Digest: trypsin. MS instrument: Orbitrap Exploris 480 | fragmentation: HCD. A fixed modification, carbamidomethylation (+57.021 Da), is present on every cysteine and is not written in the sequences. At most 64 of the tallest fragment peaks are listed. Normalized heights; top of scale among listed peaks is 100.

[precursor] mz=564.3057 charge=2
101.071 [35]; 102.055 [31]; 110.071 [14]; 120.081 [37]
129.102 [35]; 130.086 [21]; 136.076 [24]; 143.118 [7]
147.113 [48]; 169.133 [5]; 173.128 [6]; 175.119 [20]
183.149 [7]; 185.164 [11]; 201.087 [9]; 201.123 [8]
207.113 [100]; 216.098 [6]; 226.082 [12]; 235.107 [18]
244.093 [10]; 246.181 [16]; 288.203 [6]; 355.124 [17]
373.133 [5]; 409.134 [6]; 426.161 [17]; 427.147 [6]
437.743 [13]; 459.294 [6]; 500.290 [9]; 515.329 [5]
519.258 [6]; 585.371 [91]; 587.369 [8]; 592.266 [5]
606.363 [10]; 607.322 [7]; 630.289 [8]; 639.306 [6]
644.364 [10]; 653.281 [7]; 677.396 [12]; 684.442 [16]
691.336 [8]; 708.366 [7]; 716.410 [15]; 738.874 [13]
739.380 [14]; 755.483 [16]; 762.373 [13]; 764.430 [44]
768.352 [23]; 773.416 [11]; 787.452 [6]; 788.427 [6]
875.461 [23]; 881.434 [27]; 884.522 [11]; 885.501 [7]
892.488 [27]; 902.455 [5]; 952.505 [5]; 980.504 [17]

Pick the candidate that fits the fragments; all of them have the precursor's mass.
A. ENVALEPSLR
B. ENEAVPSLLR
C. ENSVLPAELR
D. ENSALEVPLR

ENEAVPSLLR, labeled B. The b and y ion matches total 4 for A, 8 for B, 4 for C and 4 for D.

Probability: 0.99
Ion assignments: 175.119 = y1; 288.203 = y2; 585.371 = y5; 684.442 = y6; 755.483 = y7; 884.522 = y8; 244.093 = b2; 373.133 = b3; 226.082 = b2-H2O; 355.124 = b3-H2O; 426.161 = b4-H2O; 427.147 = b4-NH3; 102.055 = a1; 216.098 = a2